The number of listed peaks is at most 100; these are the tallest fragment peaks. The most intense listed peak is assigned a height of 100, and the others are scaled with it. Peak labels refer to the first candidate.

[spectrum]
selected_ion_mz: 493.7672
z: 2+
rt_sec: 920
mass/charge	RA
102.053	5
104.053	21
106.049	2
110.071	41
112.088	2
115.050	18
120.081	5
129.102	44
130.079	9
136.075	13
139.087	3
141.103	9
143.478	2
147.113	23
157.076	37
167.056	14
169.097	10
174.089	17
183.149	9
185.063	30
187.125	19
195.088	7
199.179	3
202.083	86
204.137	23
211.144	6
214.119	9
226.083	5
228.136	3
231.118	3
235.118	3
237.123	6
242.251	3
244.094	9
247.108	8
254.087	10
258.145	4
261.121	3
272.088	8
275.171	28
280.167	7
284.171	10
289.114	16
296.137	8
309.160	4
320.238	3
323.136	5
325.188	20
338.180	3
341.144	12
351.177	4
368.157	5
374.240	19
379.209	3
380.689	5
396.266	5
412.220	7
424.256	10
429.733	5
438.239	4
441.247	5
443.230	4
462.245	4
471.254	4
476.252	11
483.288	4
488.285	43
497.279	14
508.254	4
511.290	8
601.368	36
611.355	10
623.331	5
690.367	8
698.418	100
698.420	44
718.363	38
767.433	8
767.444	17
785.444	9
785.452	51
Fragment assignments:
- 147.113: y1
- 204.137: y2
- 275.171: y3
- 374.240: y4
- 488.285: y5
- 601.368: y6
- 698.420: y7
- 785.452: y8
- 202.083: b2
- 289.114: b3
- 129.102: y1-H2O
- 258.145: y3-NH3
- 471.254: y5-NH3
- 767.444: y8-H2O
- 441.247: y9-H2O^2
- 272.088: b3-NH3
- 368.157: b4-H2O
- 174.089: a2
- 261.121: a3
- 228.136: VAG internal
- 325.188: PIN internal
- 412.220: NSPI internal
- 424.256: PINV internal
Interpretation: SNSPINVAGK (99%)
Chemical formula: C41H71N13O15 | Monoisotopic mass: 985.5193 Da | Matched intensity: 45% | Backbone bonds with an ion: 8 of 9 | Order not fixed by the main ion series: S1-N2

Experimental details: Derived from Acipenser baerii. Egg proteins extracted in urea/CHAPS lysis buffer; FASP digestion with TCEP/MMTS and trypsin; Evosep One 88 min gradient on C18 AQ column; Orbitrap Exploris 480 data-dependent acquisition, top 40, HCD NCE 30%. Proteins were digested with trypsin. Note that the instrument was Orbitrap Exploris 480.